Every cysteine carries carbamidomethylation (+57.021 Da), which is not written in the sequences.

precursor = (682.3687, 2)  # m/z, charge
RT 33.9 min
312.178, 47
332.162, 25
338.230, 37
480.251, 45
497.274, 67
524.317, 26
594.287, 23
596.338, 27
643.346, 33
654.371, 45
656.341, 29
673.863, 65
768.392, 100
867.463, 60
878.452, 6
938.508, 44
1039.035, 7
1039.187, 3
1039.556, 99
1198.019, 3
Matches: {"NPLTAVN[Deamidated]EVLHR": "70%"}
Precursor neutral mass: 1362.723 Da
Fragment assignments: 312.178 = y2 | 480.251 = b5-NH3 | 497.274 = b5 | 596.338 = b6 | 673.863 = precursor-NH3^2+ | 768.392 = y6 | 867.463 = y7 | 938.508 = y8 | 1039.556 = y9

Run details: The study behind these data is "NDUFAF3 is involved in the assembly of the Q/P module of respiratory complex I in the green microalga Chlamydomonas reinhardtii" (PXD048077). Taxonomy: Chlamydomonas reinhardtii. The study asks how mitochondrial complex I, including the ferredoxin bridge and carbonic anhydrase domain, is assembled in Chlamydomonas reinhardtii, focusing on the assembly factor NDUFAF3. Mitochondria from a strain with C-terminally 3xFLAG-tagged NDUFAF3 were used for anti-FLAG immunoprecipitations, compared with wild-type mitochondria. Protein G immunoprecipitations with or without TYKY antibodies were also run, and interacting proteins were identified by mass spectrometry. Conditions of this sample: material: purified mitochondria; extract: immunoprecipitation eluate. For digestion, trypsin was used. Run on Q Exactive.